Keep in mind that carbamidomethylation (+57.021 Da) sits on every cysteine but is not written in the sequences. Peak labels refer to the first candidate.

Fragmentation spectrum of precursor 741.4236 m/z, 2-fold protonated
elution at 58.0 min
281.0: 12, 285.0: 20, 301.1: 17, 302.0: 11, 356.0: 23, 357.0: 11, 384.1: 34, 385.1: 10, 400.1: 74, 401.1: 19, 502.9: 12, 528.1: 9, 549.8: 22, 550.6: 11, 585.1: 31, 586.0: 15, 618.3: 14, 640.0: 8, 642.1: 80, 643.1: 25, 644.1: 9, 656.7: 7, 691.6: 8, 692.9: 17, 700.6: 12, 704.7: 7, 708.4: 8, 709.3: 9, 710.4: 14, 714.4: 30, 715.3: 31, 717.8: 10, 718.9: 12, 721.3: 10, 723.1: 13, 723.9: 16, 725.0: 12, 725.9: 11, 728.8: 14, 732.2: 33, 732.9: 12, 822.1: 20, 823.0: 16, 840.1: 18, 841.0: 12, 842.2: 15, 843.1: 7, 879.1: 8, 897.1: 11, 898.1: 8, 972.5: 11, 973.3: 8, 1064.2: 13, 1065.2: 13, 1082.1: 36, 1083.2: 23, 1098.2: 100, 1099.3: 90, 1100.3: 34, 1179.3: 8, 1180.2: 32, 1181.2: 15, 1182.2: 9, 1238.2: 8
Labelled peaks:
* 585.1 = y5
* 642.1 = y6 +G
* 1098.2 = y10
* 549.8 = y10++
* 656.7 = y12++ +NV
* 691.6 = y13++ +A
* 285.0 = b3 +VAN
* 384.1 = b4 +V
* 840.1 = b8
* 897.1 = b9 +G
* 1179.3 = y11-H2O
* 356.0 = a4
* 732.2 = parent-H2O++
* 385.1 = b4 isotope
* 586.0 = y5 isotope
* 643.1 = y6 isotope
* 841.0 = b8 isotope
Proposed peptide: VANVPIVM(ox)GVELPK (confidence 0.95)
PTMs: oxidation on M8
Theoretical neutral mass: 1480.8323 Da
Error: +0.2 ppm

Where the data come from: The sample was digested using trypsin. Peptides were fragmented with CID. Fragment tolerance: 0.5 m/z.